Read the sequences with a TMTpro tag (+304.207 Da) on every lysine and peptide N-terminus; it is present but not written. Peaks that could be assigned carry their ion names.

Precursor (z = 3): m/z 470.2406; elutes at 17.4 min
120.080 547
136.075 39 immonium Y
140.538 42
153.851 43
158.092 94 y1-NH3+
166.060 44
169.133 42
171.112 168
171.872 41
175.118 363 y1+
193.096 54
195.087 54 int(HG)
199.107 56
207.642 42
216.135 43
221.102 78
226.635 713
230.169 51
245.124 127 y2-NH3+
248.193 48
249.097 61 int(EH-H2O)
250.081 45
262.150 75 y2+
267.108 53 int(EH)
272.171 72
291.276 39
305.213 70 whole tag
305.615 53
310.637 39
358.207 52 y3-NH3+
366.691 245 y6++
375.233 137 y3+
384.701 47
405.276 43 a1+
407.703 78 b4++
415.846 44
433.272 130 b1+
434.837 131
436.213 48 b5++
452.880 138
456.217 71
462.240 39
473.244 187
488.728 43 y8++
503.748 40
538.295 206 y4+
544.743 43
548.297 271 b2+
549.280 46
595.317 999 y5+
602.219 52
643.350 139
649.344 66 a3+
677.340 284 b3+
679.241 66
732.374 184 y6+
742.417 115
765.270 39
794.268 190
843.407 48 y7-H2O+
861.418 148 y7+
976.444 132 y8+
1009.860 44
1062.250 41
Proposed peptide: QDEHGYISR
ID confidence: 99%
PTMs: only the fixed ones
Formula: C54[13C]7H94N16[15N]2O20
Calculated mass: 1407.7067 Da
Mass error: -4.8 ppm
Cleavages seen: 8 of 8
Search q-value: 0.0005
Taxon: Mus musculus
Order not shown by the fragments: none

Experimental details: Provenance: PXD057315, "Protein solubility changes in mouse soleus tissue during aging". The sample was prepared from Mus musculus. The proteins had been digested by trypsin. Instrument and fragmentation method: Orbitrap Exploris 480, HCD.